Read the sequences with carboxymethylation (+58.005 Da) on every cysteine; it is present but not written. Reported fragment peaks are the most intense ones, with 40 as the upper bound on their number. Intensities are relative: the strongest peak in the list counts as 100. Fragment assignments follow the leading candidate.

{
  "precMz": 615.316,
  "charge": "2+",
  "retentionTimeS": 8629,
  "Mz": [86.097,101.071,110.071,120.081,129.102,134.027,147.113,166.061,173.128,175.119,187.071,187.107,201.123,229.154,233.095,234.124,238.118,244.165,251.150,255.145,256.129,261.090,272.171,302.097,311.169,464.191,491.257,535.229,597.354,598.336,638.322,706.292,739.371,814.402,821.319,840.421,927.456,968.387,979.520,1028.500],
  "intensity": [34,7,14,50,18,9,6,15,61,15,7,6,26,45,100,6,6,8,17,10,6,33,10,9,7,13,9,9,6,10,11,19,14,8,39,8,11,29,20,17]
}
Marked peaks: nothing assigned
Suggested sequence: unassigned

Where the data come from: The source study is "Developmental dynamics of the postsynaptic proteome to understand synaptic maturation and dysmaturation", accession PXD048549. Species listed for the study: Callithrix jacchus and Mus musculus. Conditions of this sample: health: normal; time: adult; extract: postsynaptic density fraction. Peptides were generated by digestion with trypsin. Instrument: Q Exactive HF-X, HCD.